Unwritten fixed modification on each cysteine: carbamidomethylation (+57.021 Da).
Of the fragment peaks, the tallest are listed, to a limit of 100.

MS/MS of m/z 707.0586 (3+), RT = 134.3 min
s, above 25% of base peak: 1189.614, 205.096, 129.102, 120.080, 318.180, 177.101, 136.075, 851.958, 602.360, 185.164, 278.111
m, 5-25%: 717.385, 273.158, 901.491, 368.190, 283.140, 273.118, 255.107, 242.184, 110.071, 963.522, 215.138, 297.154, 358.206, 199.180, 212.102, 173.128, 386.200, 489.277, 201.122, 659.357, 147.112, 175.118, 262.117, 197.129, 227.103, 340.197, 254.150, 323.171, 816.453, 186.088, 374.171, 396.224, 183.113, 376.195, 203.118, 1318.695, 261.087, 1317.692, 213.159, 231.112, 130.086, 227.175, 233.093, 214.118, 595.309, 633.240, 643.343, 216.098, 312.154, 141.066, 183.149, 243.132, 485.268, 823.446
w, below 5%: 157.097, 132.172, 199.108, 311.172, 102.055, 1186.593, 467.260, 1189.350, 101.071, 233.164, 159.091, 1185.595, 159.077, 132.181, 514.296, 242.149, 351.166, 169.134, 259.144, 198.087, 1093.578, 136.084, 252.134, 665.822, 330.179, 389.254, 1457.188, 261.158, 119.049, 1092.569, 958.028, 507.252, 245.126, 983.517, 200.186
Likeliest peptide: GFLVGGASLKPEFVDIINSR
Confidence in the match: 99%
Other contenders: none
Modifications: none; Chemical formula: C97H155N25O28; Precursor error: +3.1 ppm; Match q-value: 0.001; Source protein: Triosephosphate isomerase (DASC09_015520, A0AAV5QHG6); Termini: one end was not made by the enzyme; Order not shown by the fragments: G1-F2, G6-L9, N18-S19
Matched peaks: imm(E) (102.055) | imm(F) (120.080) | VG-28 internal (129.102) | AS-18 internal (141.066) | VG internal (157.097) | AS internal (159.077) | SL-28 internal (173.128) | y1 (175.118) | a2 (177.101) | SL-18 internal (183.113) | LV-28 internal (185.164) | GGA internal (186.088) | GAS-18 internal (198.087) | PE-28 internal (199.108) | II-28 internal (199.180) | SL internal (201.122) | b2 (205.096) | LV internal (213.159) | VGG internal (214.118) | GAS internal (216.098) | PE internal (227.103) | II internal (227.175) | FL-28 internal (233.164) | LK internal (242.184) | y2-17 (245.126) | FL internal (261.158) | GGAS internal (273.118) | b3 (318.180) | PEF internal (374.171) | y3 (376.195) | y4 (489.277) | b11^2+ (514.296) | y10^2+ (595.309) | y5 (602.360) | b13-18^2+ (643.343) | y11^2+ (659.357) | y6 (717.385) | y7 (816.453) | y15^2+ (823.446) | y16^2+ (851.958) | y17^2+ (901.491) | y18^2+ (958.028) | y8 (963.522) | y9 (1092.569) | y9 iso1 (1093.578) | y10 (1189.614)

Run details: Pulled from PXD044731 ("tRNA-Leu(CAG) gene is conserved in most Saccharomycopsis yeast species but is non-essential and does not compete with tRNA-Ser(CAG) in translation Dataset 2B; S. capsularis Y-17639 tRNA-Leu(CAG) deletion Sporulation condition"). Sample origin: Saccharomycopsis capsularis. Proteins were subjected to digestion with trypsin. Tandem mass spectra were obtained on Q Exactive by means of HCD fragmentation.